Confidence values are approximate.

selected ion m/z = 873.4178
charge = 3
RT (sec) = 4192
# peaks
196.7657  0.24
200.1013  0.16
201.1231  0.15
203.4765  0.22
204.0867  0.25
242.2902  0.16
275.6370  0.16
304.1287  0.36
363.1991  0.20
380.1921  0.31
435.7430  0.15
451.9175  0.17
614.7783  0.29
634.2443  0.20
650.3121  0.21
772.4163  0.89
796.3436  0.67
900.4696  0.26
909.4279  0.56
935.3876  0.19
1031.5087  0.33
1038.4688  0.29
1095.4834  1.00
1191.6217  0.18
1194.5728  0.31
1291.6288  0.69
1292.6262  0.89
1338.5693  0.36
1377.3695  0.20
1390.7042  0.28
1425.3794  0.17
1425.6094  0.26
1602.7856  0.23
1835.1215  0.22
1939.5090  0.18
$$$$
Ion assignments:
- 772.4163: y6
- 900.4696: y7 +Q
- 1031.5087: y8 +M
- 1194.5728: y9 +Y
- 1291.6288: y10 +P
- 1390.7042: y11 +V
- 1602.7856: y13 +PD
- 380.1921: b3 +LEH
- 614.7783: b10^2
- 1292.6262: y10 M+1
Call: LEHYHQAHPDVPYMQPC(cam)NLLR (good, 90%)
PTMs: carbamidomethylation on C17; Formula: C116H172N34O32S2; Explained intensity: 39%; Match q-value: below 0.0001; Protein: Peroxisomal bifunctional enzyme (ehhadh, A0A8C4NT06); Residues: 675-695; Taxon: Dicentrarchus labrax; Precursor neutral mass: 2617.232 Da; Residues the ladder does not order: L1-H3, Y4-H8, P9-D10, P16-R21

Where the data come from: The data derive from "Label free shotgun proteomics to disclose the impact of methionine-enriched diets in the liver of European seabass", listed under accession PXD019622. The sample was obtained from Dicentrarchus labrax. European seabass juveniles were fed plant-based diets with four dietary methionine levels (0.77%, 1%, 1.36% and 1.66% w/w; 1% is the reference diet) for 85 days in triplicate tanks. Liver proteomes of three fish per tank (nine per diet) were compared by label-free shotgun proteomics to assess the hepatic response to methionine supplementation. Sample details: material: liver; time: 85 days of feeding. Proteolysis: trypsin. The peptides were measured on Q Exactive.